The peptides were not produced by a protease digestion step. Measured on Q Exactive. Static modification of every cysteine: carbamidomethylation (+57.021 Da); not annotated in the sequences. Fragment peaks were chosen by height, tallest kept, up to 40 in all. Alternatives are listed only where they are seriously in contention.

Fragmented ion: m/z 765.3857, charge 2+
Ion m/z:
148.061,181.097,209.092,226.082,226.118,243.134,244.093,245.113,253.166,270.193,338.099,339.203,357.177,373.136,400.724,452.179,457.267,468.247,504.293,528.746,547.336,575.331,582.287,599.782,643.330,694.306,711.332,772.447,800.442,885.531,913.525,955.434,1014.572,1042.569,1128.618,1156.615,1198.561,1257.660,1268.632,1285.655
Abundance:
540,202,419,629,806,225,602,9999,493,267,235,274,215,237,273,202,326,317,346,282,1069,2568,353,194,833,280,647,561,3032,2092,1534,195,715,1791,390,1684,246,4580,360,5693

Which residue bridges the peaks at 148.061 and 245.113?
The spacing comes out at 97.052. That corresponds to proline (P), residue mass 97.053.

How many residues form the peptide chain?
Peptide length = 13 residues.

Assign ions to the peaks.
148.061: y(1) +E, 245.113: y(2) +P, 955.434: y(8), 270.193: b(2) +LR, 504.293: b(4) +FS, 575.331: b(5) +A, 800.442: b(7) +PQ, 400.724: b(7)++, 913.525: b(8) +I, 457.267: b(8)++, 1042.569: b(9) +E, 1156.615: b(10) +N, 1285.655: b(11) +E, 643.330: b(11)++, 253.166: b(2)-NH3, 1268.632: b(11)-NH3, 547.336: a(5), 772.447: a(7), 885.531: a(8), 1014.572: a(9), 1128.618: a(10), 1257.660: a(11), 226.082: internal EN-H2O, 226.118: internal PQ, 243.134: internal IE, 244.093: internal EN, 339.203: internal PQI, 357.177: internal IEN, 373.136: internal ENE, 468.247: internal PQIE, 582.287: internal PQIEN, 711.332: internal PQIENE

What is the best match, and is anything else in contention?
LRFSAPQIENEPE (0.99)

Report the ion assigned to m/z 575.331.
The identity of the m/z 575.331 peak is b(5): the first 5 residues (LRFSA), charge 1+.